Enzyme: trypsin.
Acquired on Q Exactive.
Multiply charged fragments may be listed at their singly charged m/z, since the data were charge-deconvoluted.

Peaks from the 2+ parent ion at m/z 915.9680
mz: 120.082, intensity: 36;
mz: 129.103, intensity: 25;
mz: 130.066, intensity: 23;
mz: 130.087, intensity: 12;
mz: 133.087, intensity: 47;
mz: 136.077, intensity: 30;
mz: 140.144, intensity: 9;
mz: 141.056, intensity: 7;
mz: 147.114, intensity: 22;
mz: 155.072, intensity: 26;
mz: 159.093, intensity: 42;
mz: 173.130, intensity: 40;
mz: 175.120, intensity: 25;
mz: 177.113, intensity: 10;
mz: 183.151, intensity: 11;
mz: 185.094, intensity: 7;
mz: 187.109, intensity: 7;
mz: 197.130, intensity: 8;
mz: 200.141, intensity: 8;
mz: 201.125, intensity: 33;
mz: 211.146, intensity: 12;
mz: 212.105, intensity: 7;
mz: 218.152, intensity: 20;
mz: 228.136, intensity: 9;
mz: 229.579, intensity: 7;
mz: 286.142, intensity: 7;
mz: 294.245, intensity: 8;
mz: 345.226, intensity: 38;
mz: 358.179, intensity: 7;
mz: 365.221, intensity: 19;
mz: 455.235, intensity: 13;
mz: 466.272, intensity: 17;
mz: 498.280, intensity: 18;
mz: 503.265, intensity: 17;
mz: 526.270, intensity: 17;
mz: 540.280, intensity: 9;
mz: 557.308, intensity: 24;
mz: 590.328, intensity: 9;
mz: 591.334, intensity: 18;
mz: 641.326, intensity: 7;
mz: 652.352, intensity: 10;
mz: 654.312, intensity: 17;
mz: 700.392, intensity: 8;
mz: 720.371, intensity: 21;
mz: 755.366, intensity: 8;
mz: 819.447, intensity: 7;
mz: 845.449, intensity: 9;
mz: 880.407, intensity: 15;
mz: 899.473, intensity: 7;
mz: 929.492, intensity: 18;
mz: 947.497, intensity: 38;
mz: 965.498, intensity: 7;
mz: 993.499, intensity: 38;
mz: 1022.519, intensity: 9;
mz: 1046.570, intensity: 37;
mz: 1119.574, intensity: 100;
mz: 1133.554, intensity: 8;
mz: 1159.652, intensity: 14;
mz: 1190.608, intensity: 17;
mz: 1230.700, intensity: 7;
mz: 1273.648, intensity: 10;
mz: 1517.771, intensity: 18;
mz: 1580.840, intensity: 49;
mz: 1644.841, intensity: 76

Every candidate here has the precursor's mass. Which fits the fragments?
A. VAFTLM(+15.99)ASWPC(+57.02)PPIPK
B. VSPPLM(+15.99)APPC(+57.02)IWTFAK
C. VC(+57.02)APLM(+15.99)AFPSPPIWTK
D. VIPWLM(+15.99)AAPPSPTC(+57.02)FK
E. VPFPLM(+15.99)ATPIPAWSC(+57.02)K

VSPPLM(+15.99)APPC(+57.02)IWTFAK, option B. In terms of matched b and y ions, the counts are 1 for A, 10 for B, 1 for C, 1 for D and 2 for E.

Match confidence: high
Assignments: y1+ = 147.114; y2+ = 218.152; y3+ = 365.221; y4+ = 466.272; y5+ = 652.352; y8+ = 1022.519; y9+ = 1119.574; y10+ = 1190.608; y14+ = 1644.841; b2+ = 187.109; y1-H2O+ = 129.103; y1-NH3+ = 130.087; y2-H2O+ = 200.141; y2-NH3+ = 201.125; y11-CH4SO+ = 1273.648; y14-CH4SO+ = 1580.840; int(PPLM(+15.99)) = 455.235; int(PPLM(+15.99)A) = 526.270; int(PPC(+57.02)IW) = 654.312; int(PPC(+57.02)IWT) = 755.366; imm(F) = 120.082; imm(W) = 159.093